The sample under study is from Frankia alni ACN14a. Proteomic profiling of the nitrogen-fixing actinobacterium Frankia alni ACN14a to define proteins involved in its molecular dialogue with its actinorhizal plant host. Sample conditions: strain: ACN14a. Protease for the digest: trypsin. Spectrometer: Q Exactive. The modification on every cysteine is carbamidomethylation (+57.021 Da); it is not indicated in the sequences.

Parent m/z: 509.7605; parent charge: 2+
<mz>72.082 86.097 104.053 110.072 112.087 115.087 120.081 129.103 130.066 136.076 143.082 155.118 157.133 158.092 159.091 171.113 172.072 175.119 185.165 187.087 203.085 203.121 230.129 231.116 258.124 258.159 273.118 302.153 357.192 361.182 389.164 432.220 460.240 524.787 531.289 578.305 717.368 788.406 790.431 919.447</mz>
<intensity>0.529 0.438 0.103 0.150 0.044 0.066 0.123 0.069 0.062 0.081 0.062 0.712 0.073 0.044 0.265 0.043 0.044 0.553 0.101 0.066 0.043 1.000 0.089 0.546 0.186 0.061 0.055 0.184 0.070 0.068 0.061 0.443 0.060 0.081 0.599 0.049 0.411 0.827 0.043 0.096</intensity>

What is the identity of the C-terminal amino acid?
R (arginine).

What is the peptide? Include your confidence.
VMAWVAADR (very strong)

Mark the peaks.
V immonium at 72.082 | M immonium at 104.053 | R-NH3 immonium at 112.087 | internal AA-CO at 115.087 | internal AA at 143.082 | y1-NH3+ at 158.092 | W immonium at 159.091 | internal VA at 171.113 | y1+ at 175.119 | internal MA at 203.085 | a2+ at 203.121 | internal AW-CO at 230.129 | b2+ at 231.116 | internal AW at 258.124 | y2-NH3+ at 273.118 | b3+ at 302.153 | internal AWV at 357.192 | y3+ at 361.182 | internal MAW at 389.164 | y4+ at 432.220 | y5+ at 531.289 | y6+ at 717.368 | y7+ at 788.406 | y8+ at 919.447

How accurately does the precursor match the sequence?
We calculate m/z 509.7606, so the error is -0.1 ppm.

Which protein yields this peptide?
Trehalase (FRAAL4527, Q0RH64), residues 422 to 430.

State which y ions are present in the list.
y1, y3, y4, y5, y6, y7 and y8.

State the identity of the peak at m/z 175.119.
Peak m/z 175.119 -> y1+: the last residue (R), charge 1+.